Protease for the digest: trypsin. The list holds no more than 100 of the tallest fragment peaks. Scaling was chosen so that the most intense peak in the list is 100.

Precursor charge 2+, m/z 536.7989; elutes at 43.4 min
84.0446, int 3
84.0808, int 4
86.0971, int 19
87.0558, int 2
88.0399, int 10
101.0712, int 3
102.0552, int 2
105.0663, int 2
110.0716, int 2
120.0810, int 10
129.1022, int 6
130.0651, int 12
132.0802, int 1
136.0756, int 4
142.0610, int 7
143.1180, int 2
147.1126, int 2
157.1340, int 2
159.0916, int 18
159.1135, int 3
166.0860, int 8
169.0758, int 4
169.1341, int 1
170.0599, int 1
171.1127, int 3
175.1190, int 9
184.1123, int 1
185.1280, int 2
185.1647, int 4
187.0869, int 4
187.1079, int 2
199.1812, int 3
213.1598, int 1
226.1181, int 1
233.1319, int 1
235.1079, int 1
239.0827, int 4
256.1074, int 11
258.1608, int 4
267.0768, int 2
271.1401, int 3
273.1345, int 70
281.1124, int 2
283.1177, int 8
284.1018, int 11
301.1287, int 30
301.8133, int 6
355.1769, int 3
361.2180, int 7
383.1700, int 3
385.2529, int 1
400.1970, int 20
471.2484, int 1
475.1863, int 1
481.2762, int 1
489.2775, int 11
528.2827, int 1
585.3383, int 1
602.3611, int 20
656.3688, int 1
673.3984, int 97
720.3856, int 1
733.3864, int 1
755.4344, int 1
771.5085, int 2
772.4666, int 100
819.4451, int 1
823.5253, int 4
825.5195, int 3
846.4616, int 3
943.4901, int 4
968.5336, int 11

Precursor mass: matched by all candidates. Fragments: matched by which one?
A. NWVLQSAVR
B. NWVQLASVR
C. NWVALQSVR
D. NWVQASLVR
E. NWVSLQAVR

Candidate C.

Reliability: high, 99%
Explained peaks: 772.4666 y7 | 673.3984 y6 | 273.1345 a2 | 301.1287 b2 | 602.3611 y5 | 400.1970 b3 | 86.0971 L/I immonium | 159.0916 W immonium | 489.2775 y4 | 284.1018 b2-NH3 | 175.1190 y1 | 283.1177 b2-H2O | 361.2180 y3 | 383.1700 b3-NH3 | 101.0712 Q immonium | 171.1127 internal VA | 159.1135 internal SV-CO | 84.0446 Q-NH3 immonium | 157.1340 internal AL-CO | 187.1079 internal SV | 143.1180 internal VA-CO | 185.1280 internal AL | 87.0558 a1 | 528.2827 parent-NH3++ | 755.4344 y7-NH3 | 585.3383 y5-NH3 | 656.3688 y6-NH3